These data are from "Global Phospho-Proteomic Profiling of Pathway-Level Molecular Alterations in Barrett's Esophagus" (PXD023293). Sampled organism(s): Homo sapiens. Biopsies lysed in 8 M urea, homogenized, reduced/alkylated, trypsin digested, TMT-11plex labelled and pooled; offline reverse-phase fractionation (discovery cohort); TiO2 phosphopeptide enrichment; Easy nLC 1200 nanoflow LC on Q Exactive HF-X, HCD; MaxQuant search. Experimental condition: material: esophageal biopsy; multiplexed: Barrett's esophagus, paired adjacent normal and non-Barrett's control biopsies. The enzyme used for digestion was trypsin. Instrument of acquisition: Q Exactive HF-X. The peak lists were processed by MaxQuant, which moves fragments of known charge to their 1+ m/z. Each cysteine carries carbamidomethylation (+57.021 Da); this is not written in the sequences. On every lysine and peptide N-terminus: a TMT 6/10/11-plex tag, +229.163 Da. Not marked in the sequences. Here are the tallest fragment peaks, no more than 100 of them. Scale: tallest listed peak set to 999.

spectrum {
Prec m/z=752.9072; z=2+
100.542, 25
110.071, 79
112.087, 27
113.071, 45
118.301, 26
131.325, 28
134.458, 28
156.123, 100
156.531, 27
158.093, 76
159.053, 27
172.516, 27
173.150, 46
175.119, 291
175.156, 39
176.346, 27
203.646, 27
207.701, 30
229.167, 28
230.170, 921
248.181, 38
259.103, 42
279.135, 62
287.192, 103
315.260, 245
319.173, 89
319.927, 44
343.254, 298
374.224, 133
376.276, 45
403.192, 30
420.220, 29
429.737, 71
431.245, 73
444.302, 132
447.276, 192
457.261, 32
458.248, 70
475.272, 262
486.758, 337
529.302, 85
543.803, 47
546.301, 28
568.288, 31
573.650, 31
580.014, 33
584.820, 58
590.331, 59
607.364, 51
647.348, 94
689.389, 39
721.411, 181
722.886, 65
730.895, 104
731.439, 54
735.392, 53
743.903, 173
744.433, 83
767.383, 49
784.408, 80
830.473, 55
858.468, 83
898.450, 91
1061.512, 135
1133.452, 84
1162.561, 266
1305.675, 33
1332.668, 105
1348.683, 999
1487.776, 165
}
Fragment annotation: 175.119 = y1 | 319.173 = y3 | 420.220 = y4 | 590.331 = y6 | 647.348 = y7 | 784.408 = y8 | 898.450 = y9 | 1061.512 = y10 | 1162.561 = y11 | 343.254 = b1 | 444.302 = b2 | 607.364 = b3 | 721.411 = b4 | 858.468 = b5 | 458.248 = b6²⁺ | 486.758 = b7²⁺ | 158.093 = y1-NH3 | 403.192 = y4-NH3 | 767.383 = y8-NH3 | 584.820 = b9-H2O²⁺ | 315.260 = a1 | 830.473 = a5 | 743.903 = p-H2O²⁺ | 110.071 = imm(H) | 112.087 = imm(R-NH3) | 230.170 = whole tag
Proposed peptides:
1. LTYNHGGITGSR (confidence 0.99)
Molecular formula: C62[13C]4H106N19[15N]O20 | Calculated monoisotopic mass: 1503.7997 Da | Mass error: +0.1 ppm | Share of listed intensity explained: 52% | Backbone bonds with an ion: 10 of 11 | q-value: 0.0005 | Taxon: Homo sapiens | Measured neutral mass: 1503.800 Da